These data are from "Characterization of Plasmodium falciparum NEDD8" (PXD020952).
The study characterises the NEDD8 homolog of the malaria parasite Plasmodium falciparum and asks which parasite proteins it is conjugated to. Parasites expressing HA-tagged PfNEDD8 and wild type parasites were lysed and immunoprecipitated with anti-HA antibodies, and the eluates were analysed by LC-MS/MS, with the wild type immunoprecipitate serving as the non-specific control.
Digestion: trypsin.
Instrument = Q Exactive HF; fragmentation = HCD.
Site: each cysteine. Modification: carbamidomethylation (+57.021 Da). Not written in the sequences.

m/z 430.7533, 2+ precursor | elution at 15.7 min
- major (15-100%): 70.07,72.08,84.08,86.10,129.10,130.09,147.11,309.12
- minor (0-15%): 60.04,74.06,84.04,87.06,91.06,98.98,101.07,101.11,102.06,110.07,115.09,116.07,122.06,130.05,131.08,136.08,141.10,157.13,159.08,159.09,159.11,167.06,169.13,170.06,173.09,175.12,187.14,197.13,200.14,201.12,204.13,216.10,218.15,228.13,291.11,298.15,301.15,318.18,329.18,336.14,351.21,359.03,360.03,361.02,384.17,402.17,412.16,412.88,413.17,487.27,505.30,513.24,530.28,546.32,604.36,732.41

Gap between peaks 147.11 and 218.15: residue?
The match is alanine (A): gap 71.04, residue mass 71.04.

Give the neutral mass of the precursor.
Multiplying (m/z − 1.00728) by 2 gives a neutral mass of 859.492 Da.

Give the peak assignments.
147.11 y(1) +K | 218.15 y(2) +A | 546.32 y(5) +TNI | 732.41 y(6) +W | 530.28 b(4) | 129.10 y(1)-H2O | 130.09 y(1)-NH3 | 200.14 y(2)-H2O | 201.12 y(2)-NH3 | 298.15 b(2)-NH3 | 513.24 b(4)-NH3 | 101.11 a(1) | 329.18 int(TNI) | 74.06 T immonium | 84.08 K-NH3 immonium | 86.10 L/I immonium | 87.06 N immonium | 159.09 W immonium

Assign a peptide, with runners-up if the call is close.
1) KWTNIAK | almost certain

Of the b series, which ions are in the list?
b4.